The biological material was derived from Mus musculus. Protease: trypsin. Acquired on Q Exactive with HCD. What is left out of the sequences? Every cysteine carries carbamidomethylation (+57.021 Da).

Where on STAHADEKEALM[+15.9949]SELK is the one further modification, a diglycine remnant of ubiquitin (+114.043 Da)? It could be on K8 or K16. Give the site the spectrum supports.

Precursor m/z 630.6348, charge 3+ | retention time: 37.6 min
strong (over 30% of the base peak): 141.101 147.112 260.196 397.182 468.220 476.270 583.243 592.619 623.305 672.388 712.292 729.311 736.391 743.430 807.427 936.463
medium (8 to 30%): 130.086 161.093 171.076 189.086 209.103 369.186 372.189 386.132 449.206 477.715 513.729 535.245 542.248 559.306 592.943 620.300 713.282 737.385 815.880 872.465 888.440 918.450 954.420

The modification lies on K8, hence STAHADEK[+114.0429]EALM[+15.9949]SELK. Judged by y5 at 623.305, y6 at 736.391 and y7 at 807.427, the fit is to K8 and not to K16.

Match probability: 99%
Assigned peaks: 130.086 = y1-NH3, 147.112 = y1, 161.093 = a2, 171.076 = b2-H2O, 189.086 = b2, 209.103 = AH internal, 260.196 = y2, 369.186 = a4, 372.189 = EK[+114.0429] internal, 397.182 = b4, 468.220 = b5, 476.270 = y4, 477.715 = b8²⁺, 559.306 = y5-CH4SO, 583.243 = b6, 623.305 = y5, 672.388 = y6-CH4SO, 712.292 = b7, 736.391 = y6, 743.430 = y7-CH4SO, 807.427 = y7, 815.880 = y13²⁺, 872.465 = y8-CH4SO, 918.450 = y8-H2O, 936.463 = y8, 954.420 = b8